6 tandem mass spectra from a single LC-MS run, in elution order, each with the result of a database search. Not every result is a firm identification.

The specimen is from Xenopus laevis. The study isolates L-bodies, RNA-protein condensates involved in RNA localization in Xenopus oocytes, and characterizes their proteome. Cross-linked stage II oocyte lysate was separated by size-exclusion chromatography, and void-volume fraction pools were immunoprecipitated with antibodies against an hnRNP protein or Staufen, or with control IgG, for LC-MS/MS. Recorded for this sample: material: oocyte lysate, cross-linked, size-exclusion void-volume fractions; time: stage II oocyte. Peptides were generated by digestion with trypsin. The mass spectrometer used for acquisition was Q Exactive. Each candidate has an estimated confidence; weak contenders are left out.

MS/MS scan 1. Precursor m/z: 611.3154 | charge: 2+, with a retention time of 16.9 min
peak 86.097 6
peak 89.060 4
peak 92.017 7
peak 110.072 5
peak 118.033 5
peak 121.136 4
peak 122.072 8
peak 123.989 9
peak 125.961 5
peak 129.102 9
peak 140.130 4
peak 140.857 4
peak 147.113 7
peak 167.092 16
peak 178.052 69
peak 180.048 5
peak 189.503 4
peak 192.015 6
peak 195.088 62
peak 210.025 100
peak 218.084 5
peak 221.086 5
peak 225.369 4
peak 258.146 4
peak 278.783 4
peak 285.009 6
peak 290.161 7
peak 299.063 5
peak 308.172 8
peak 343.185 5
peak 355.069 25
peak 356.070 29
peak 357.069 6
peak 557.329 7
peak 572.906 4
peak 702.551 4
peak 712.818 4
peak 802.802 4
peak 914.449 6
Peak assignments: 147.11 is y1, 557.33 is y5, 914.45 is y8, 195.09 is b2, 308.17 is b3, 129.10 is y1-H2O, 258.15 is y2-H2O, 290.16 is b3-H2O, 167.09 is a2, 86.10 is imm. L/I, 110.07 is imm. H
Likeliest peptide: GHLENNPALEK
Chance of being right: 70%

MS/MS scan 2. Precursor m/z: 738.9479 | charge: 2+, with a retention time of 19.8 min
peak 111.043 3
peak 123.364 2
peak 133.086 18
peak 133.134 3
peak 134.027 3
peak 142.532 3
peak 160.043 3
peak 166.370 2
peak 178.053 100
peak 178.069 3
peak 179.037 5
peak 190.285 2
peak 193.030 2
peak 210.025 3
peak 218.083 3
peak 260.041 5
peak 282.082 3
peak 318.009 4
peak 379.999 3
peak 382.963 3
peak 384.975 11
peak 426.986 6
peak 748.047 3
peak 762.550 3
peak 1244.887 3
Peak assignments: no ion series assigned
Likeliest peptide: unknown

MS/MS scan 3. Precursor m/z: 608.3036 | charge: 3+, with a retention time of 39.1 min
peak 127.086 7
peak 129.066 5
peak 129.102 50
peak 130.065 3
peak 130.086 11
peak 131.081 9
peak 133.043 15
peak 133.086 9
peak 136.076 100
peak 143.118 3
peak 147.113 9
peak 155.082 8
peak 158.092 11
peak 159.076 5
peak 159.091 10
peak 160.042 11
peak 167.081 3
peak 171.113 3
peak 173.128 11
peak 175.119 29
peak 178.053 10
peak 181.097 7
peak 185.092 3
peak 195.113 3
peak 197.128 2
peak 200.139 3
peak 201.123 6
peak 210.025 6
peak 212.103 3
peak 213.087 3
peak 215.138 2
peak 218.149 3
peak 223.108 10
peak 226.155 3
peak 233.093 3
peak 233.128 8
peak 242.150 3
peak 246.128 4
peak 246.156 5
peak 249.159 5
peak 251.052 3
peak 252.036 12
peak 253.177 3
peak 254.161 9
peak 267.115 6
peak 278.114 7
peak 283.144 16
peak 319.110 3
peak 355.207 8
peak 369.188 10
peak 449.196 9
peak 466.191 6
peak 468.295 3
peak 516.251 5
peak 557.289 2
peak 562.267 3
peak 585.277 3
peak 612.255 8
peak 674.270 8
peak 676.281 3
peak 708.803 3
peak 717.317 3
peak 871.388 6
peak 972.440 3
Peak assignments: no ion series assigned
Likeliest peptide: unknown

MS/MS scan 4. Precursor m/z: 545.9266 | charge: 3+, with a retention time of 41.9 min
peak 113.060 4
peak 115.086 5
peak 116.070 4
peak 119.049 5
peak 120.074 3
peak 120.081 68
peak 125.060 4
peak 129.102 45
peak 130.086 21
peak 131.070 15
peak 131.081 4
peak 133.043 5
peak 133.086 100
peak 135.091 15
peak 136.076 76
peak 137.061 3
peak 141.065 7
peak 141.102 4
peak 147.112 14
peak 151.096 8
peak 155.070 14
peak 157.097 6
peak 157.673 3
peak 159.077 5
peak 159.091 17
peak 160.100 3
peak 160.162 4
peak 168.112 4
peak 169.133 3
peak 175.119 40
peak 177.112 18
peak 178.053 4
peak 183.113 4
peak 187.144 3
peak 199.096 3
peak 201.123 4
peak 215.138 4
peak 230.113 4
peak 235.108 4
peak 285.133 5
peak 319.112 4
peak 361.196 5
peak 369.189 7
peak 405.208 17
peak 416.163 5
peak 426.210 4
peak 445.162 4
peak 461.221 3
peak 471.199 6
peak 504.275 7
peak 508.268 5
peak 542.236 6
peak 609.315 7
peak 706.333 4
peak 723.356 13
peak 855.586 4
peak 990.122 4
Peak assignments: 175.12 is y1, 361.20 is y2, 508.27 is y3, 609.32 is y4, 723.36 is y5, 471.20 is b4, 542.24 is b5, 706.33 is y5-NH3, 159.08 is a2, 120.08 is imm. F, 159.09 is imm. W
Likeliest peptide: ADFHAGSNINTFWR
Chance of being right: 95%
Monoisotopic mass: 1634.7590 Da

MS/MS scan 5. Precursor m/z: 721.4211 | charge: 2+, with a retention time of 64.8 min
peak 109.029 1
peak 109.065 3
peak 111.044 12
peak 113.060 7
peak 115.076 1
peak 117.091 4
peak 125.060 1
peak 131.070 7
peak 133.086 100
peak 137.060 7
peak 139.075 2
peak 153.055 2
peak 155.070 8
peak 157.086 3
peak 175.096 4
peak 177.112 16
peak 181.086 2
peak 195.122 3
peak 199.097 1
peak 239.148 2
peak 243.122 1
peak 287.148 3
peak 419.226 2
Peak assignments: no ion series assigned
Likeliest peptide: none found

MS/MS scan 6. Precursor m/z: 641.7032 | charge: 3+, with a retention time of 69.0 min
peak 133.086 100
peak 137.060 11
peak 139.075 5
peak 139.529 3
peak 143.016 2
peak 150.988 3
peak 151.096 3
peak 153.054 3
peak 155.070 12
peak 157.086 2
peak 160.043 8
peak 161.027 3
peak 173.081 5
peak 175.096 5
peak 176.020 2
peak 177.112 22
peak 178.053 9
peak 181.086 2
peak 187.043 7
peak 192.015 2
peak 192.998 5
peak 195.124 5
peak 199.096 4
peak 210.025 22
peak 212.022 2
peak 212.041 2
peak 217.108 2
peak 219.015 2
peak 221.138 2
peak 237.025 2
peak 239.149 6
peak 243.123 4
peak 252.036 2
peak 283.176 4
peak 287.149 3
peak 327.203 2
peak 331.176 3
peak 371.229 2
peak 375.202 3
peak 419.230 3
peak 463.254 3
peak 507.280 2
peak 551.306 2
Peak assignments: no ion series assigned
Likeliest peptide: none found